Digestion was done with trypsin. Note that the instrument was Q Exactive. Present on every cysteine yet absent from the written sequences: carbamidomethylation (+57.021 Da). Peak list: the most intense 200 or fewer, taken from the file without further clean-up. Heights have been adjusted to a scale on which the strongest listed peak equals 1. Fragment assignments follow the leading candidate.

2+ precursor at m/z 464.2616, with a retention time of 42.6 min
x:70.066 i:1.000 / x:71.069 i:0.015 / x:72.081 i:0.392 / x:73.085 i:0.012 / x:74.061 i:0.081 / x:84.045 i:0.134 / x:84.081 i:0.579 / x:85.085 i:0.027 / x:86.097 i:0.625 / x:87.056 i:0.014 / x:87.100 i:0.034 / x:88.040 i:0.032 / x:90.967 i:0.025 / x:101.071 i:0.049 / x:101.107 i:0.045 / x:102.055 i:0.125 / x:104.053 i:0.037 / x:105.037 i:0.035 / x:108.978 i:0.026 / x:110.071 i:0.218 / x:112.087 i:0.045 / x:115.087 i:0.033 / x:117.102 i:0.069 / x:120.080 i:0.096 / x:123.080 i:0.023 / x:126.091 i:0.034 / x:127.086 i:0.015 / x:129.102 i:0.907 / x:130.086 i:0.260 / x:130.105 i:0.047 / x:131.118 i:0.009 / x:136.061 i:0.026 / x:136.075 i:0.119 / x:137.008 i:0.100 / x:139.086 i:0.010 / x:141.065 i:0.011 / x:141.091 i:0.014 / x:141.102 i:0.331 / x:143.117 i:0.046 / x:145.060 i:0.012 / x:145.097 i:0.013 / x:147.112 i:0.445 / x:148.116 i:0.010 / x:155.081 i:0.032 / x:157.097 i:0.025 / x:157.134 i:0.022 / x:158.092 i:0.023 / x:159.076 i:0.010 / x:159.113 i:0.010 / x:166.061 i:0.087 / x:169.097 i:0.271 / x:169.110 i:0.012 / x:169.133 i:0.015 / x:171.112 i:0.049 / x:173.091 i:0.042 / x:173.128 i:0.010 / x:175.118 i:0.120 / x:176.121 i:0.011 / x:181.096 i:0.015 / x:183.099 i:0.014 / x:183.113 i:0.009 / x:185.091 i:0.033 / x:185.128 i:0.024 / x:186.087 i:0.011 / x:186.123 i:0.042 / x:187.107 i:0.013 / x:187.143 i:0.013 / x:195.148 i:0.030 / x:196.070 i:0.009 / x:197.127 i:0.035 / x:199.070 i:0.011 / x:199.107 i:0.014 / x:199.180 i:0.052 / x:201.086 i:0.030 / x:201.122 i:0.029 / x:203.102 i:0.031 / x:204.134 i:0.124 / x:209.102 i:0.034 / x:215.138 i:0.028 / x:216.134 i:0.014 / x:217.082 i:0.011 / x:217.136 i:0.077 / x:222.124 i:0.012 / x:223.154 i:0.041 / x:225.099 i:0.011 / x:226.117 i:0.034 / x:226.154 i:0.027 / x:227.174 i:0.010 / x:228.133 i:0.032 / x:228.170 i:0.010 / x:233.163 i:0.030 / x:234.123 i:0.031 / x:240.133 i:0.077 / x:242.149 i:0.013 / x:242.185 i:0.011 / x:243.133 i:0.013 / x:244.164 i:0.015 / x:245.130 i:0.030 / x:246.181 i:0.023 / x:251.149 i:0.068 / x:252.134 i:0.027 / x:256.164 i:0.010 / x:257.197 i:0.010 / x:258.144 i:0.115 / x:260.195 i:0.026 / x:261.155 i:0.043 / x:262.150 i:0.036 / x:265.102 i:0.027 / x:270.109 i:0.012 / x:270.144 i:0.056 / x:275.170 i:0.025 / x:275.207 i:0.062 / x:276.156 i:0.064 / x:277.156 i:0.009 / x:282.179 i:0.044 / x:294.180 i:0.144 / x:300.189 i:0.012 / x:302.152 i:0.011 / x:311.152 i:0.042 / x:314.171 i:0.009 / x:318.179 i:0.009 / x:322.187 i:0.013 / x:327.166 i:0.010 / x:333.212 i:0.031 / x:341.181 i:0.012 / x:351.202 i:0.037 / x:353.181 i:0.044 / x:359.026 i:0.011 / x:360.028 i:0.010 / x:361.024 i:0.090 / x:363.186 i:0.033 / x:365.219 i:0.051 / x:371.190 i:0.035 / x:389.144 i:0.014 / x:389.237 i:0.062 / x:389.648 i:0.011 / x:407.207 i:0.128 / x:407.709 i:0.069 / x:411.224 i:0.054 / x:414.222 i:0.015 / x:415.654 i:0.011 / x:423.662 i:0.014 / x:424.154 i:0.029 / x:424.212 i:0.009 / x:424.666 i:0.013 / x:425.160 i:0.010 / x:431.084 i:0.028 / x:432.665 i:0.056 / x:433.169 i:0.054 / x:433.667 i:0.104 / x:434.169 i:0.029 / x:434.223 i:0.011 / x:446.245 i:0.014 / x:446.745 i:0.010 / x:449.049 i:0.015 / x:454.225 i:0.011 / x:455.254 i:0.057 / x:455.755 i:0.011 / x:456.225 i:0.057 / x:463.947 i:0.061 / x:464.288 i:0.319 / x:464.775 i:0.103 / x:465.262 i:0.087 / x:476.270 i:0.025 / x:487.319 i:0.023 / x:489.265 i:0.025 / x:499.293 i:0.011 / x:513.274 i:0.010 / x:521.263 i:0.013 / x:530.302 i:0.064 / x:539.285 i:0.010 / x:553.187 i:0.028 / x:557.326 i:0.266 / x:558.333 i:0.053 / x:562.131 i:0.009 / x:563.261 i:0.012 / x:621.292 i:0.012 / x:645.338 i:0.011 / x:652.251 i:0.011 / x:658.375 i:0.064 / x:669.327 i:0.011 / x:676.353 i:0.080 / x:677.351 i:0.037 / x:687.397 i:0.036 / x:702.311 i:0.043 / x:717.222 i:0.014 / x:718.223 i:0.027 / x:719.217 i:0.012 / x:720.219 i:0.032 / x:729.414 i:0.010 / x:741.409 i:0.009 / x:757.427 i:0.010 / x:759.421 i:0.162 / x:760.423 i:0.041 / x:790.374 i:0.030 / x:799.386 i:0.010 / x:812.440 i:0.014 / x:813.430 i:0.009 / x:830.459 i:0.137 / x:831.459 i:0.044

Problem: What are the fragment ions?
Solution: 147.11 (y1), 276.16 (y2), 389.24 (y3), 557.33 (y5), 658.38 (y6), 759.42 (y7), 830.46 (y8), 169.10 (b2), 270.14 (b3), 371.19 (b4), 539.29 (b6), 129.10 (y1-H2O), 130.09 (y1-NH3), 258.14 (y2-H2O), 741.41 (y7-H2O), 813.43 (y8-NH3), 252.13 (b3-H2O), 353.18 (b4-H2O), 141.10 (a2), 242.15 (a3), 455.25 (prec-H2O 2+), 282.18 (int(PAL)), 314.17 (int(ALE)), 411.22 (int(PALE)), 70.07 (imm. P), 74.06 (imm. T), 84.05 (imm. E-H2O), 84.08 (imm. K-NH3), 86.10 (imm. L/I), 101.11 (imm. K), 102.06 (imm. E), 71.07 (imm. P iso1), 85.09 (imm. K-NH3 iso1), 87.10 (imm. L/I iso1), 130.11 (y1-H2O iso1), 148.12 (y1 iso1), 455.76 (prec-H2O 2+ iso1), 558.33 (y5 iso1), 760.42 (y7 iso1), 831.46 (y8 iso1)

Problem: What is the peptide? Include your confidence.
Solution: {"PATTPALEK": "99%"}

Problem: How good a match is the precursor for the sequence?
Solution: The m/z calculates to 464.2609, so the error is +1.5 ppm.

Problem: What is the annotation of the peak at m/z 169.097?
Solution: The signal at m/z 169.097 corresponds to b2, namely the first 2 residues (PA), charge 1+.